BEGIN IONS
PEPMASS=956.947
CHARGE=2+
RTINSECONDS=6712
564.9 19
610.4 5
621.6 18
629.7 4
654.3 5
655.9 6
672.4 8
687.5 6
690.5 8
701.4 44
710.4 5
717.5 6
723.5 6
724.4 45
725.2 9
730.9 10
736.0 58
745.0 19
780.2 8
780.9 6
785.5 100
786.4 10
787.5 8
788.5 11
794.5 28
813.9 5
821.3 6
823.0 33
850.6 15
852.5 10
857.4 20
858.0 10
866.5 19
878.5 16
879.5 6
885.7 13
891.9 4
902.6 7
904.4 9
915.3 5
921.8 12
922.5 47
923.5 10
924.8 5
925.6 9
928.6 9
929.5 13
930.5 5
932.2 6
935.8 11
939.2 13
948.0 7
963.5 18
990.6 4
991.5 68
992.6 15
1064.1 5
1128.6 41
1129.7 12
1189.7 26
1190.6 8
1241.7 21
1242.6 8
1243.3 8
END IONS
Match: [+229.1629]-GYC[+57.0215]NPGIHLC[+57.0215]SVGSY [99%]
Explained intensity: 60%; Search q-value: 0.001; Species: Homo sapiens; Measured neutral mass: 1911.879 Da; Residues the ladder does not order: G1-C3, S11-G13
Annotation: {"y6": 672.4, "y7": 785.5, "y8": 922.5, "y11": 1189.7, "b3": 610.4, "b4": 724.4, "b5": 821.3, "b6": 878.5, "b7": 991.5, "b8": 1128.6, "b8^2": 564.9, "b9": 1241.7, "b10^2": 701.4, "b13^2": 823.0, "b14^2": 866.5, "y6-H2O": 654.3, "a7": 963.5, "parent-H2O^2": 948.0, "b4 13C": 725.2, "y7 13C": 786.4, "b6 13C": 879.5, "y8 13C": 923.5, "b7 13C": 992.6, "b8 13C": 1129.7, "y11 13C": 1190.6, "b9 13C": 1242.6}

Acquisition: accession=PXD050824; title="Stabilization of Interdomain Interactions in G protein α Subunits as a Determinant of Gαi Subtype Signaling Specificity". Sample: Homo sapiens. Digest: trypsin. The instrument in this experiment was Orbitrap Fusion; ions were fragmented by CID. Fragment masses are of low resolution, good to about 0.5 m/z.